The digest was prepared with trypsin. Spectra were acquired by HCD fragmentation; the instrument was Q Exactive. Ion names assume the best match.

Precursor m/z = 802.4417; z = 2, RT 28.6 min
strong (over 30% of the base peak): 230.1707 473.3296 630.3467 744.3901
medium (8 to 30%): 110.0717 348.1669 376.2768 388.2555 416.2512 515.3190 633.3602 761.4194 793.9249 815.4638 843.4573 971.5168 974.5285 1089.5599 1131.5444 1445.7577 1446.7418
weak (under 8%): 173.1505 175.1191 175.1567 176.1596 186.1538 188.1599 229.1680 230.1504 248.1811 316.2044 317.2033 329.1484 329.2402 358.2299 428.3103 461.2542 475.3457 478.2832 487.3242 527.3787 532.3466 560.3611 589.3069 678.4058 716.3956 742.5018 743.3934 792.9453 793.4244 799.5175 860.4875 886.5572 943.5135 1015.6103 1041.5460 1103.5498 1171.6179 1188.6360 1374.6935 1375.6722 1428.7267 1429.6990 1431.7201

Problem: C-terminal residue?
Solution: K (lysine).

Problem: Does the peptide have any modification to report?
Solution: Modified: yes (a TMT 6/10/11-plex tag on the N-terminus, carbamidomethylation on C7 and a TMT 6/10/11-plex tag on K9).

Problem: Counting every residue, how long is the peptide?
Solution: The peptide is 9 residues long.

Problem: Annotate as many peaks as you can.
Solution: {"tag ion": 230.1707, "internal VDN": 329.1484, "y1": 376.2768, "a1": 388.2555, "b1": 416.2512, "y2": 473.3296, "a2": 487.3242, "b2": 515.3190, "b3": 630.3467, "y3": 633.3602, "a4": 716.3956, "b4": 744.3901, "y4": 761.4194, "precursor-NH3++": 793.9249, "a5": 815.4638, "b5": 843.4573, "y5": 860.4875, "b6": 971.5168, "y6": 974.5285, "y7": 1089.5599, "a7": 1103.5498, "b7": 1131.5444, "y8": 1188.6360}

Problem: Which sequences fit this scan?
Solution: [TMT6plex]-WVDNVQC[Carbamidomethyl]PK[TMT6plex] [almost certain, 99%]

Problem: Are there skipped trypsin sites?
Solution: No site was missed.

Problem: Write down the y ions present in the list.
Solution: y1, y2, y3, y4, y5, y6, y7 and y8.

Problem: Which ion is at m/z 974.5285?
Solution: The signal at m/z 974.5285 is annotated y6: the last 6 residues (NVQCPK), charge 1+.